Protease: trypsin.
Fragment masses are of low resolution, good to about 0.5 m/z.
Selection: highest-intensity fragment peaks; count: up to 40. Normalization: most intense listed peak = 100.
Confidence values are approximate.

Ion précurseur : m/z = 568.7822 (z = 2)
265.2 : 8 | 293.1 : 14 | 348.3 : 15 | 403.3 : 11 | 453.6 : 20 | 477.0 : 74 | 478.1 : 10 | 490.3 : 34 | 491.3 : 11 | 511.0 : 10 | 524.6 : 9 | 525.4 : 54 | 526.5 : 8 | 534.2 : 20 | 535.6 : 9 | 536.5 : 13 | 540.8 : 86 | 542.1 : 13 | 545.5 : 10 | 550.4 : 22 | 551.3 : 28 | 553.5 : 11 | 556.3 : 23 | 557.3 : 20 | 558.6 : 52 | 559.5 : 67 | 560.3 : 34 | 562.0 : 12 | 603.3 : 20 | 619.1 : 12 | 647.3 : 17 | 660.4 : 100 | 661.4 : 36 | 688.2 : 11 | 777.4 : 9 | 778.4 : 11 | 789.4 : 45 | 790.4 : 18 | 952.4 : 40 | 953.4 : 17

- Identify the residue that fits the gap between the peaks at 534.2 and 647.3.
  For a gap of 113.1, the match is leucine or isoleucine (L/I), with residue mass 113.1.

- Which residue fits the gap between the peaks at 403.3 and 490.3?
  The two peaks differ by 87.0; this matches serine (S), residue mass 87.0.

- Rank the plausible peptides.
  {"SPYEGLSAGQK": "99%"}

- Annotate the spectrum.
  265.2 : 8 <unknown> | 293.1 : 14 <unknown> | 348.3 : 15 <b3> | 403.3 : 11 <y4> | 453.6 : 20 <unknown> | 477.0 : 74 <y9++ or b4> | 478.1 : 10 <unknown> | 490.3 : 34 <y5> | 491.3 : 11 <y5 13C> | 511.0 : 10 <unknown> | 524.6 : 9 <unknown> | 525.4 : 54 <y10++> | 526.5 : 8 <unknown> | 534.2 : 20 <b5> | 535.6 : 9 <unknown> | 536.5 : 13 <unknown> | 540.8 : 86 <unknown> | 542.1 : 13 <unknown> | 545.5 : 10 <unknown> | 550.4 : 22 <unknown> | 551.3 : 28 <unknown> | 553.5 : 11 <unknown> | 556.3 : 23 <unknown> | 557.3 : 20 <unknown> | 558.6 : 52 <unknown> | 559.5 : 67 <parent-H2O++> | 560.3 : 34 <unknown> | 562.0 : 12 <unknown> | 603.3 : 20 <y6> | 619.1 : 12 <unknown> | 647.3 : 17 <b6> | 660.4 : 100 <y7> | 661.4 : 36 <y7 13C> | 688.2 : 11 <unknown> | 777.4 : 9 <unknown> | 778.4 : 11 <unknown> | 789.4 : 45 <y8> | 790.4 : 18 <y8 13C> | 952.4 : 40 <y9> | 953.4 : 17 <y9 13C>